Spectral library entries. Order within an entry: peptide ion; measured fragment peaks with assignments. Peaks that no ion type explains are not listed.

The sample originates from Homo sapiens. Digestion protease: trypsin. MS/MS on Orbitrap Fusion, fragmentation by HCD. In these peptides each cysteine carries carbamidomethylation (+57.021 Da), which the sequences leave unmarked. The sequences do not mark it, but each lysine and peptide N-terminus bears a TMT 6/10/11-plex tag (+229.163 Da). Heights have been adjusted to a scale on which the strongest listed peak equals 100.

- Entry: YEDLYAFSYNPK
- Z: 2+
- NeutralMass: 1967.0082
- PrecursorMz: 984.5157
(120.081, 6) [imm. F]
(136.076, 8) [imm. Y]
(230.170, 89) [tag ion]
(365.237, 6) [a1]
(376.275, 29) [y1]
(393.233, 14) [b1]
(473.328, 100) [y2]
(522.276, 13) [b2]
(587.373, 20) [y3]
(637.303, 74) [b3]
(788.402, 5) [y11++]
(837.467, 21) [y5]
(885.449, 9) [a5]
(913.451, 38) [b5]
(975.515, 17) [prec-H2O++]
(976.005, 23) [prec-NH3++]
(1055.571, 20) [y7]
(1103.563, 6) [a7]
(1131.556, 26) [b7]
(1200.581, 11) [b8-H2O]
(1331.717, 12) [y9]
(1353.661, 6) [a9]
(1363.643, 12) [b9-H2O]
(1381.638, 7) [b9]
(1467.702, 4) [a10]
(1495.691, 24) [b10]
(1575.782, 6) [y11]
Conf.: 0.99

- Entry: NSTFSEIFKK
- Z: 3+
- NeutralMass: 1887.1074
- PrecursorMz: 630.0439
(230.170, 100) [tag ion]
(316.218, 11) [a1]
(344.213, 27) [b1]
(376.275, 51) [y1]
(403.249, 8) [a2]
(431.245, 20) [b2]
(440.803, 29) [y3++]
(497.347, 34) [y4++]
(532.293, 22) [b3]
(605.383, 16) [y6++]
(624.039, 46) [prec-H2O+++]
(624.372, 74) [prec-NH3+++]
(651.362, 8) [a4]
(678.920, 33) [y7++]
(679.359, 20) [b4]
(729.444, 22) [y8++]
(733.533, 17) [y2]
(756.929, 37) [b9++]
(772.958, 43) [y9++]
(880.601, 30) [y3]
(895.437, 54) [b6]
(993.686, 12) [y4]
(1008.520, 18) [b7]
(1155.583, 10) [b8]
(1156.596, 13) [b8 iso1]
Conf.: 0.99

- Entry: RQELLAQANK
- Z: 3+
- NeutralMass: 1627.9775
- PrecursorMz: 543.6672
(101.070, 7) [imm. Q]
(200.103, 9) [internal-AQ]
(230.170, 49) [tag ion]
(322.190, 42) [b3++]
(376.275, 45) [y1]
(378.731, 30) [b4++]
(435.274, 59) [b5++]
(470.793, 52) [b6++]
(490.319, 62) [y2]
(534.822, 81) [b7++]
(537.661, 9) [prec-H2O+++]
(537.991, 84) [prec-NH3+++]
(561.356, 100) [y3]
(570.341, 18) [b8++]
(626.347, 20) [b3-NH3]
(627.361, 11) [b9++]
(643.371, 13) [b3]
(672.388, 25) [y4-NH3]
(689.415, 42) [y4]
(739.433, 28) [b4-NH3]
(756.459, 14) [b4]
(760.452, 38) [y5]
(841.546, 7) [a5]
(852.516, 14) [b5-NH3]
(869.541, 21) [b5]
(873.542, 9) [y6]
(912.583, 11) [a6]
(923.553, 7) [b6-NH3]
(940.579, 26) [b6]
(1068.642, 9) [b7]
Conf.: 0.99

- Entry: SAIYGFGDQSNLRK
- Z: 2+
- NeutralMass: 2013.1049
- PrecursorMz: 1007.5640
(230.170, 33) [tag ion]
(317.202, 12) [b1]
(360.244, 6) [a2]
(376.276, 14) [y1]
(388.239, 37) [b2]
(473.329, 12) [a3]
(501.324, 43) [b3]
(636.391, 4) [a4]
(664.386, 22) [b4]
(721.409, 11) [b5]
(757.403, 7) [y11++]
(813.944, 4) [y12++]
(819.924, 4) [b13++]
(829.515, 9) [y5-NH3]
(840.479, 5) [a6]
(846.537, 5) [y5]
(849.464, 5) [y13++]
(849.966, 6) [y13++ iso1]
(868.477, 7) [b6]
(956.581, 4) [y6-H2O]
(957.569, 8) [y6-NH3]
(974.594, 58) [y6]
(998.554, 31) [prec-H2O++]
(999.049, 100) [prec-NH3++]
(1040.526, 42) [b8]
(1089.619, 7) [y7]
(1146.640, 16) [y8]
(1168.575, 5) [b9]
(1293.717, 11) [y9]
(1333.705, 6) [y10-NH3]
(1350.732, 40) [y10]
(1496.767, 8) [y11-NH3]
(1513.796, 44) [y11]
(1626.873, 12) [y12]
(1697.916, 11) [y13]
Conf.: 0.99

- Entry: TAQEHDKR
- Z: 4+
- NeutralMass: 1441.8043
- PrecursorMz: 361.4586
(101.071, 9) [imm. Q]
(102.055, 16) [imm. E]
(110.071, 45) [imm. H]
(112.087, 4) [imm. R-NH3]
(158.092, 4) [y1-NH3]
(175.119, 22) [y1]
(230.170, 54) [tag ion]
(253.093, 6) [internal-HD]
(262.159, 13) [y4+++]
(266.692, 100) [y2++]
(303.223, 23) [a1]
(315.692, 3) [y3-NH3++]
(324.205, 34) [y3++]
(331.218, 85) [b1]
(374.259, 21) [a2]
(384.222, 4) [y4-NH3++]
(384.245, 4) [b2-H2O]
(392.735, 34) [y4++]
(402.255, 63) [b2]
(448.251, 9) [y5-H2O++]
(457.257, 19) [y5++]
(473.292, 5) [internal-DK]
(502.319, 8) [a3]
(512.773, 18) [y6-NH3++]
(515.351, 3) [y2-NH3]
(521.286, 5) [y6++]
(530.314, 25) [b3]
(532.376, 6) [y2]
(556.805, 4) [y7++]
(626.339, 4) [b7-NH3++]
(631.361, 7) [a4]
(642.331, 6) [b4-NH3]
(659.357, 10) [b4]
Conf.: 0.99

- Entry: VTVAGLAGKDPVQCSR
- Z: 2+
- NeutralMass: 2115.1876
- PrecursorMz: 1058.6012
(175.119, 4) [y1]
(230.170, 18) [tag ion]
(262.151, 2) [y2]
(301.243, 8) [a1]
(329.238, 12) [b1]
(422.180, 2) [y3]
(430.286, 12) [b2]
(501.361, 3) [a3]
(511.343, 2) [b3-H2O]
(529.355, 10) [b3]
(550.240, 3) [y4]
(600.392, 11) [b4]
(657.413, 7) [b5]
(685.926, 4) [b10++]
(728.349, 1) [y6-H2O]
(729.334, 3) [y6-NH3]
(742.505, 3) [a6]
(746.362, 100) [y6]
(770.497, 7) [b6]
(794.426, 2) [y13++]
(841.535, 6) [b7]
(861.388, 3) [y7]
(894.484, 3) [y15++]
(898.559, 2) [b8]
(1049.596, 6) [prec-H2O++]
(1050.090, 19) [prec-NH3++]
(1218.649, 1) [y8]
(1255.815, 4) [b9]
(1275.669, 7) [y9]
(1346.705, 6) [y10]
(1370.840, 55) [b10]
(1459.783, 2) [y11]
(1516.809, 9) [y12]
(1566.961, 2) [b12]
(1587.846, 9) [y13]
(1686.914, 4) [y14]
(1787.963, 8) [y15]
(1942.067, 2) [b15]
Conf.: 0.99